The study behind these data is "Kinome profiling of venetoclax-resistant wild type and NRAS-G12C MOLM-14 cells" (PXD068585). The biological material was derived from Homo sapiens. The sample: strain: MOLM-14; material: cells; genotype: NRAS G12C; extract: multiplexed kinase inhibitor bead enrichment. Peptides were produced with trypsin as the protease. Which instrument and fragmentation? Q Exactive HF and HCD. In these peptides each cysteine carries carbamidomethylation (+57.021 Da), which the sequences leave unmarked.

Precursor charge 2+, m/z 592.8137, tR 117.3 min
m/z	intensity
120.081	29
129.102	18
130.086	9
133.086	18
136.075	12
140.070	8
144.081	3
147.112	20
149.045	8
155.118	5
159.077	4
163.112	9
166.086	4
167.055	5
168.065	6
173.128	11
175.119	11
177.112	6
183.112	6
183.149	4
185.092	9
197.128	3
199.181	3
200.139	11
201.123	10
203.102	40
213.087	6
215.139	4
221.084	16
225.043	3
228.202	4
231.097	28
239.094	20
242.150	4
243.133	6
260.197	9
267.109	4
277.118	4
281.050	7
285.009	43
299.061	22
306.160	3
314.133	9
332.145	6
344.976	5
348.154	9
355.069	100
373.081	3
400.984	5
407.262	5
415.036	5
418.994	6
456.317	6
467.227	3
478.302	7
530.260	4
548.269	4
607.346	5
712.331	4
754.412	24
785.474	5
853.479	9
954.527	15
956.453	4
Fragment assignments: 147.112 y1 +K | 260.197 y2 +L | 407.262 y3 +F | 478.302 y4 +A | 607.346 y5 +E | 754.412 y6 +F | 853.479 y7 +V | 954.527 y8 +T | 231.097 b2 +TE | 332.145 b3 +T | 129.102 y1-H2O | 130.086 y1-NH3 | 213.087 b2-H2O | 314.133 b3-H2O | 203.102 a2 | 348.154 int FEA | 120.081 imm(F)
Peptide: TETVFEAFLK, very strong
Modified residues: none
Chemical formula: C56H85N11O17
Backbone bonds with an ion: 8 of 9